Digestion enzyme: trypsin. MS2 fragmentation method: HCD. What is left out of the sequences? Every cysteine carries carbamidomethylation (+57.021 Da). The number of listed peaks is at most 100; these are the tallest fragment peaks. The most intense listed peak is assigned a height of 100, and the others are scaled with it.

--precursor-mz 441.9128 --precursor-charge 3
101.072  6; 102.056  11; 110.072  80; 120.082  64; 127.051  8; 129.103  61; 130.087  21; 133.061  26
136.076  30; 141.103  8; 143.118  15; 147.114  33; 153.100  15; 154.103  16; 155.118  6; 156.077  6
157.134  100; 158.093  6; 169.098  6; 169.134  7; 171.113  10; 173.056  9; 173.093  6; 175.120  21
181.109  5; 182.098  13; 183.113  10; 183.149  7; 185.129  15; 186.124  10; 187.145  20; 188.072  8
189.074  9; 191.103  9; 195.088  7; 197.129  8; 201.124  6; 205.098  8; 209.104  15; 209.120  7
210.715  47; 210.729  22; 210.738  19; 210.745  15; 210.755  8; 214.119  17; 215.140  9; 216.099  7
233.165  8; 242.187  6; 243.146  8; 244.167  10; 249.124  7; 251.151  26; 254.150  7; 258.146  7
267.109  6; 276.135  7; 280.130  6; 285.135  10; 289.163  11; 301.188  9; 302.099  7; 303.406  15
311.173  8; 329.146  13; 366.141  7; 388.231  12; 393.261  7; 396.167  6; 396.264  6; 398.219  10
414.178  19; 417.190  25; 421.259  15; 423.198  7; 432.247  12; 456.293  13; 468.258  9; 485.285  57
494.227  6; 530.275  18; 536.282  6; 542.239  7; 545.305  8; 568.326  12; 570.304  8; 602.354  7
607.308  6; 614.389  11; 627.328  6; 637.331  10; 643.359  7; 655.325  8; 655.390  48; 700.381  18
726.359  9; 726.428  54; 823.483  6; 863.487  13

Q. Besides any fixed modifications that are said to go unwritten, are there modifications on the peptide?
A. No, there is none to report.

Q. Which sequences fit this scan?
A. AIFEHAGLPVNR (prob. 99%)

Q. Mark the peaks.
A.
- immonium E, 102.056
- immonium H, 110.072
- immonium F, 120.082
- a2, 157.134
- y1-NH3, 158.093
- y1, 175.120
- b2, 185.129
- y4^2+, 243.146
- y2, 289.163
- internal PVN, 311.173
- y3, 388.231
- internal FEH-H2O, 396.167
- internal FEH, 414.178
- y8^2+, 432.247
- y4-NH3, 468.258
- y4, 485.285
- y10^2+, 570.304
- y6, 655.390
- b7, 726.359
- y7, 726.428
- y8, 863.487

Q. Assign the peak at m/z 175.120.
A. Ion: y1. m/z: 175.120. Corresponds to the last residue (R), charge 1+.

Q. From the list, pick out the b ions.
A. b2 and b7.

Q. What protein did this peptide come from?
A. Aspartate aminotransferase (Got2-RA, H5V866), residues 169 to 180 (not unique: other genes encoding it, 1).